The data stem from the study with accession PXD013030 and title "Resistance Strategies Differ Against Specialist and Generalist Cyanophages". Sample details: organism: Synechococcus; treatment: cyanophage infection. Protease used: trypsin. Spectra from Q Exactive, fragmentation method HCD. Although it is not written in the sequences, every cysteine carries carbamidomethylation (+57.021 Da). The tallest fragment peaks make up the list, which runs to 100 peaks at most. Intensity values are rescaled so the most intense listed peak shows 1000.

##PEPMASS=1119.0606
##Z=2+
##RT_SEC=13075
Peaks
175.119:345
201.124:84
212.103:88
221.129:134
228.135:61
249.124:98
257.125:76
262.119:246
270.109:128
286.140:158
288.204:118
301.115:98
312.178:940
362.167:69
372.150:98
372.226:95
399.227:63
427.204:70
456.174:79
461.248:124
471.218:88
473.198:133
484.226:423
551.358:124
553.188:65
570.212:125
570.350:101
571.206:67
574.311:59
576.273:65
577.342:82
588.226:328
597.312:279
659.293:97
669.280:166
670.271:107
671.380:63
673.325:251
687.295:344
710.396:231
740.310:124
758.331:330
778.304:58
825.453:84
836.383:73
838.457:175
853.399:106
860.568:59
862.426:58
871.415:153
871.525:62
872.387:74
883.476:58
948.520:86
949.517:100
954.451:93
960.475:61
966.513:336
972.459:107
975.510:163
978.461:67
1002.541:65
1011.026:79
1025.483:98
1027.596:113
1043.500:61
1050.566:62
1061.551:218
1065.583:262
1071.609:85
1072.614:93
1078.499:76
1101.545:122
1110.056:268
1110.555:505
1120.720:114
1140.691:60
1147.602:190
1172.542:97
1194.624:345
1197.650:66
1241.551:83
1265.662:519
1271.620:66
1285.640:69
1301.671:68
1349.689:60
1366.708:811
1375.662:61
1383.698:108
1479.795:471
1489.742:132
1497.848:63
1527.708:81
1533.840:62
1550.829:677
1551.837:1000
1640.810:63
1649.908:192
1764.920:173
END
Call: N[+0.9840]TAGQDVALTAEVQQLLGDHR (99%)
Elemental formula: C93H153N29O35
Monoisotopic mass: 2236.1084 Da
Precursor mass error: -0.8 ppm
Intensity explained: 72%
Bond coverage: 19 of 20
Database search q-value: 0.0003
Precursor neutral mass: 2236.107 Da
Fragment matches:
y1+ 175.12
int VQ 228.14
int QQ 257.13
b3-H2O+ 270.11
int DVA 286.14
int GQD 301.12
y2+ 312.18
int AGQD 372.15
int DVAL 399.23
y3+ 427.20
b5-NH3+ 456.17
b5+ 473.20
y4+ 484.23
b6-H2O+ 570.21
b6-NH3+ 571.21
b6+ 588.23
y5+ 597.31
b7-H2O+ 669.28
b7-NH3+ 670.27
b7+ 687.30
y6+ 710.40
b8+ 758.33
y15++ 825.45
y7+ 838.46
b9-H2O+ 853.40
b9+ 871.42
b10-H2O+ 954.45
y8+ 966.51
b10+ 972.46
y18++ 975.51
y19++ 1011.03
b11-H2O+ 1025.48
b11+ 1043.50
y20++ 1061.55
y9+ 1065.58
parent-H2O++ 1110.06
parent-NH3++ 1110.56
b12+ 1172.54
y10+ 1194.62
y11+ 1265.66
b13+ 1271.62
y12-NH3+ 1349.69
y12+ 1366.71
y13+ 1479.80
y14+ 1550.83
y14+ M+1 1551.84
b16+ 1640.81
y15+ 1649.91
y16+ 1764.92